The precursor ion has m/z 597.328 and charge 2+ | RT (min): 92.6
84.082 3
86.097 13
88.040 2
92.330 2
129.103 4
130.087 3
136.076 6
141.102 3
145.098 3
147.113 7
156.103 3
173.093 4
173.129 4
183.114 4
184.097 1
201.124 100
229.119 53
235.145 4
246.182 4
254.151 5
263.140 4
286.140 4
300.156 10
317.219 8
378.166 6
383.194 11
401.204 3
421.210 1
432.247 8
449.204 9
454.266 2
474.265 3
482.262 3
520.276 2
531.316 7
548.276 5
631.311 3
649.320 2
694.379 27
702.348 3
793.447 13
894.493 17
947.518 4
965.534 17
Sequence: SIEAAVEFISK - favoured; else SIEAVAEFISK - outside chance
The peaks leave doubt about the order of one residue pair.
Measured neutral mass: 1192.641 Da
Peak assignments for the leading candidate:
84.082 3 imm K-NH3
86.097 13 imm L/I
88.040 2 ?
92.330 2 ?
129.103 4 y1-H2O
130.087 3 y1-NH3
136.076 6 ?
141.102 3 ?
145.098 3 ?
147.113 7 y1
156.103 3 ?
173.093 4 ?
173.129 4 a2
183.114 4 b2-H2O
184.097 1 ?
201.124 100 b2
229.119 53 ?
235.145 4 ?
246.182 4 ?
254.151 5 ?
263.140 4 ?
286.140 4 ?
300.156 10 internal AVE
317.219 8 ?
378.166 6 ?
383.194 11 b4-H2O
401.204 3 b4
421.210 1 ?
432.247 8 ?
449.204 9 ?
454.266 2 ?
474.265 3 ?
482.262 3 ?
520.276 2 ?
531.316 7 ?
548.276 5 ?
631.311 3 ?
649.320 2 ?
694.379 27 ?
702.348 3 ?
793.447 13 y7
894.493 17 ?
947.518 4 ?
965.534 17 ?

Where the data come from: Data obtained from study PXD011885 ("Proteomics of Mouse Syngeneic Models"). The origin of the sample is Mus musculus. Sample conditions: strain: EL4; tumor type: T cell lymphoma; extract: membrane-enriched fraction. Digestion enzyme: trypsin. The spectra come from Q Exactive, and fragmentation was by HCD.